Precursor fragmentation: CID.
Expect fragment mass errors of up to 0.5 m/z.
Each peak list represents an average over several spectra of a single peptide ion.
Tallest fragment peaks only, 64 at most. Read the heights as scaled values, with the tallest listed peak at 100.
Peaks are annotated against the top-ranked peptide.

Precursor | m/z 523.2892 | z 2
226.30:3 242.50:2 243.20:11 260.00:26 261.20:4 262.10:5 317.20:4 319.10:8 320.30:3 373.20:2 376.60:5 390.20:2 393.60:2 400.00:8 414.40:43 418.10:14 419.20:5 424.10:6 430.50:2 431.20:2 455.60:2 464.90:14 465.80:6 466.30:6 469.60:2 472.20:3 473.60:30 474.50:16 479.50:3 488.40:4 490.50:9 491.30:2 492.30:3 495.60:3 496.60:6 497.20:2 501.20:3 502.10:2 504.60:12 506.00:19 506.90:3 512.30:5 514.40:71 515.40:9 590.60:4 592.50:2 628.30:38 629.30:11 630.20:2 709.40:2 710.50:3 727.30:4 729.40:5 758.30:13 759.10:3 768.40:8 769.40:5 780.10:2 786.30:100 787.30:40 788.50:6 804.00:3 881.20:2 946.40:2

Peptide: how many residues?
10 residues.

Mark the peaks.
mz,ion
319.10,y3 +ATK
628.30,y6 +PIV
729.40,y7 +T
786.30,y8 +G
946.40,y9 +C[+57.0215]
473.60,y9²⁺
260.00,b2 +VC[+57.0215]
727.30,b7
768.40,y8-H2O
464.90,y9-H2O²⁺
400.00,b4-H2O
497.20,b5-H2O
418.10,b4 or y4
514.40,prec-H2O²⁺
629.30,y6 isotope
787.30,y8 isotope

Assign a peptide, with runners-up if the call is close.
1) VC[+57.0215]GTPIVATK (prob. 0.99)

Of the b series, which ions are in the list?
b2 and b7.

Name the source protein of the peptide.
Formamidopyrimidine-DNA glycosylase (mutM, P05523), residues 246 to 255.

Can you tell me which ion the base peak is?
The peak at m/z 786.30 is y8: the last 8 residues (GTPIVATK), charge 1+.

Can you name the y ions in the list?
y3, y6, y7, y8 and y9.